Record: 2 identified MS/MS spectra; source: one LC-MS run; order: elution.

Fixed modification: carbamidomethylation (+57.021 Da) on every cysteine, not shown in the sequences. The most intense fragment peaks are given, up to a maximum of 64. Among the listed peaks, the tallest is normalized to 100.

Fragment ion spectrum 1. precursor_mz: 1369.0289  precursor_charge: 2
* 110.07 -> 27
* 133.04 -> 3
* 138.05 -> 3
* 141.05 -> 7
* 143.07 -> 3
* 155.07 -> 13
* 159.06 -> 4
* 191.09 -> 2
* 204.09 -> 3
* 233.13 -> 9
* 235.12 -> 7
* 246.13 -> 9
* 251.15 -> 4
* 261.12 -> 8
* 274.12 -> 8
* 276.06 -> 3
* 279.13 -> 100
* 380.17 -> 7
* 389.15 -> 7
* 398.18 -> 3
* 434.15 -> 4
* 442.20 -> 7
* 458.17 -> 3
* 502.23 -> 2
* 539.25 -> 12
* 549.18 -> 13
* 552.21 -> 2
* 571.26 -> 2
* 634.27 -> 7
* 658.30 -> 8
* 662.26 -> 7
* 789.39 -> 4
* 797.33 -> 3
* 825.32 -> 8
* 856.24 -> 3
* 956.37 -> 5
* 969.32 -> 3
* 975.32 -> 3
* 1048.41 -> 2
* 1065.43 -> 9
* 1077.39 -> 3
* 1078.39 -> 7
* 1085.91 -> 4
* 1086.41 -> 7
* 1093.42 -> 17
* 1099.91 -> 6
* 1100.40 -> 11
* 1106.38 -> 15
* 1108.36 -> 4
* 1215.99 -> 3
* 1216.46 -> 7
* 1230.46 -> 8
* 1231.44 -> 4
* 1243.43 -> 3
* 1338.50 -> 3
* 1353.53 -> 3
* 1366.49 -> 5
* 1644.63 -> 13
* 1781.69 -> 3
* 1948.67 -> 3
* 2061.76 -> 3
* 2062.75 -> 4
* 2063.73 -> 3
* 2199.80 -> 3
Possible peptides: {"CLCDLYMHPYCCCDLHPYPY": "firm, 99%"}
Theoretical neutral mass: 2736.0398 Da
Explained intensity: 70%
Neutral mass: 2736.043 Da
Residues whose order the peaks leave open: C1-L2, P9-Y10, C11-D14, P19-Y20
Fragment matches: 279.13 y2, 442.20 y3, 539.25 y4, 789.39 y6, 1644.63 y12, 1781.69 y13, 274.12 b2, 434.15 b3, 549.18 b4, 662.26 b5, 825.32 b6, 956.37 b7, 1093.42 b8, 1353.53 b10, 1948.67 b14, 2061.76 b15, 1099.91 b16^2+, 261.12 y2-18, 1366.49 y10-18, 133.04 a1, 246.13 a2, 634.27 a5, 797.33 a6, 1065.43 a8, 235.12 internal-HP, 251.15 internal-LH, 276.06 internal-CD, 389.15 internal-LCD, 398.18 internal-HPY, 502.23 internal-LCDL, 552.21 internal-CDLY, 856.24 internal-PYCCCD, 110.07 Imm-H, 1100.40 b16^2+ M+1, 2062.75 b15 M+1

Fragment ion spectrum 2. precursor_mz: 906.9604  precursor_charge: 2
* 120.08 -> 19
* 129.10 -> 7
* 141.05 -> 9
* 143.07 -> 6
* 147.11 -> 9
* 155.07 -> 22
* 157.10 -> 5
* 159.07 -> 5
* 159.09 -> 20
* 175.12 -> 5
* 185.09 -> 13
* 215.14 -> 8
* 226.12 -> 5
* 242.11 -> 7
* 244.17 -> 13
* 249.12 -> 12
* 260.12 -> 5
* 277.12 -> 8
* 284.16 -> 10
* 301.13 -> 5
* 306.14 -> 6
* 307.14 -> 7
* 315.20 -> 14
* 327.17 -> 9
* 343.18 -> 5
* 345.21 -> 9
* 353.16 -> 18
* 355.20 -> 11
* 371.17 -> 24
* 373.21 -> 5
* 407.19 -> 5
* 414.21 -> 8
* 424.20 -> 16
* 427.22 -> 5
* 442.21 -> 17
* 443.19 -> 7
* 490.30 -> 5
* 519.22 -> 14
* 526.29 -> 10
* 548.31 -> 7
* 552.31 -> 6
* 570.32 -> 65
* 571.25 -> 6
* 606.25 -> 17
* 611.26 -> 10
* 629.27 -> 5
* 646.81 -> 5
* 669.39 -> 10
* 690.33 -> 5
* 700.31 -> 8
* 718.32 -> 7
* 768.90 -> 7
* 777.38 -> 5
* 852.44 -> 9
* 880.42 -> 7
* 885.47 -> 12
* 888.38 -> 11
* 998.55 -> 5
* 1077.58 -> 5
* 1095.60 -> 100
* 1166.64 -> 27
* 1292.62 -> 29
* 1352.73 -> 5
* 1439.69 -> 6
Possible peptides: {"EFPSWAPLSEVPQTPK": "firm, 99%"}
Theoretical neutral mass: 1811.9094 Da
Explained intensity: 62%
Neutral mass: 1811.906 Da
Residues whose order the peaks leave open: E1-F2, P3-S4, S9-E10, P12-Q13
Fragment matches: 147.11 y1, 244.17 y2, 345.21 y3, 570.32 y5, 669.39 y6, 885.47 y8, 998.55 y9, 1095.60 y10, 548.31 y10^2+, 1166.64 y11, 1352.73 y12, 768.90 y14^2+, 277.12 b2, 718.32 b6, 129.10 y1-18, 552.31 y5-18, 443.19 b4-18, 629.27 b5-18, 700.31 b6-18, 249.12 a2, 157.10 internal-PS-28, 185.09 internal-PS, 226.12 internal-PQ, 327.17 internal-PQT, 353.16 internal-PSW-18, 371.17 internal-PSW, 427.22 internal-PLSE, 442.21 internal-PSWA, 526.29 internal-PLSEV, 120.08 Imm-F, 159.09 Imm-W

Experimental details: In terms of species, the sample is from Homo sapiens. Ejaculated human spermatozoa proteins fractionated and trypsin-digested; shotgun LC-MS/MS on Q Exactive instruments, with targeted LC-SRM and immunohistochemistry validation. Recorded for this sample: material: ejaculated spermatozoa. Fragmentation method: HCD.